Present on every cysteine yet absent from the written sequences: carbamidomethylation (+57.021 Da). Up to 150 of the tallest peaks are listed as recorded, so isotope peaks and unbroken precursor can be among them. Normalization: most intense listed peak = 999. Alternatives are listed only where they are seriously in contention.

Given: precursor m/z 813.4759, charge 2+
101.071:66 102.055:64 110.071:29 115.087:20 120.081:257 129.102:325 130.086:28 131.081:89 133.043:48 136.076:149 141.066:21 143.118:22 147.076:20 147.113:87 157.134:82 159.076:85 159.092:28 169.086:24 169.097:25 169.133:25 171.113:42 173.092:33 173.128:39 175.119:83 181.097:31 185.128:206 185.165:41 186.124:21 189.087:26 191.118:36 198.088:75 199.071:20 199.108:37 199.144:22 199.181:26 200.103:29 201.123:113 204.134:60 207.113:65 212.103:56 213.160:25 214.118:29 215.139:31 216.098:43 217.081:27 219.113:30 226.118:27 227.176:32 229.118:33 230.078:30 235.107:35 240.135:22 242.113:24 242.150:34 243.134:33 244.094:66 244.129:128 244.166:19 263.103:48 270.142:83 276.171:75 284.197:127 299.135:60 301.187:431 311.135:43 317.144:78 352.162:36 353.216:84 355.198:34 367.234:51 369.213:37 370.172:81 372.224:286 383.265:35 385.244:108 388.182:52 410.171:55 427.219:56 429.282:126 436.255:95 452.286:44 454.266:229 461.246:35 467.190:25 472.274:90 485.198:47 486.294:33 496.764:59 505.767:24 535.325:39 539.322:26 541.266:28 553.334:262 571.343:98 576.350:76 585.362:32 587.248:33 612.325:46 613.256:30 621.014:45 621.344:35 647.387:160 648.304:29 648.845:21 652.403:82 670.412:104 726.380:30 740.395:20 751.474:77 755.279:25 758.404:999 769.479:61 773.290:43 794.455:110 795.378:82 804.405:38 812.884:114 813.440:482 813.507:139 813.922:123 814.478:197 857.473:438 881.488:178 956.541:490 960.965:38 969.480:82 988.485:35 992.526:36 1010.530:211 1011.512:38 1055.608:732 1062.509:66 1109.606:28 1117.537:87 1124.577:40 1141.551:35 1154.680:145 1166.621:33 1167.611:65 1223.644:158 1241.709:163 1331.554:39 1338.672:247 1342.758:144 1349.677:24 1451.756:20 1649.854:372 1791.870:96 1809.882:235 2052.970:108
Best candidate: ALVTSVVVVPSTTPAGK
ID confidence: probable, 95%
PTMs: none; Theoretical neutral mass: 1624.9400 Da; Intensity explained: 43%; Backbone bonds with an ion: 11 of 16; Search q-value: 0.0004; Neutral mass: 1624.937 Da; Stretches of unproven order: A1-L2, P10-T13, P14-A15
Ions assigned:
- 129.102: y1-H2O
- 130.086: y1-NH3
- 147.113: y1
- 157.134: a2
- 169.097: int. PA
- 171.113: int. TP-CO
- 173.128: int. VT-CO
- 181.097: int. TP-H2O
- 185.128: b2
- 185.165: int. LV-CO
- 186.124: y2-H2O
- 189.087: int. TS
- 199.108: int. TP
- 199.144: int. VV
- 201.123: int. VT
- 204.134: y2
- 213.160: int. LV
- 226.118: int. PAG
- 284.197: b3
- 355.198: y4-NH3
- 367.234: b4-H2O
- 372.224: y4
- 385.244: b4
- 454.266: b5-H2O
- 472.274: b5
- 553.334: b6-H2O
- 571.343: b6
- 652.403: b7-H2O
- 670.412: b7
- 740.395: y8-H2O
- 751.474: b8-H2O
- 758.404: y8
- 769.479: b8
- 857.473: y9
- 956.541: y10
- 1055.608: y11
- 1154.680: y12
- 1241.709: y13
- 1342.758: y14

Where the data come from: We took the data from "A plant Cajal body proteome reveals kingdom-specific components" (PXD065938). Derived from Nicotiana benthamiana. Experimental condition: material: leaf nuclear fractions and isolated Cajal bodies; extract: fluorescence-activated sorted nuclei and particles, crosslink reversed; method: label-free, Orbitrap Exploris 480, top20 HCD; pooled peak list. The peptides result from digestion with trypsin. The peak lists were processed by MaxQuant, which moves fragments of known charge to their 1+ m/z.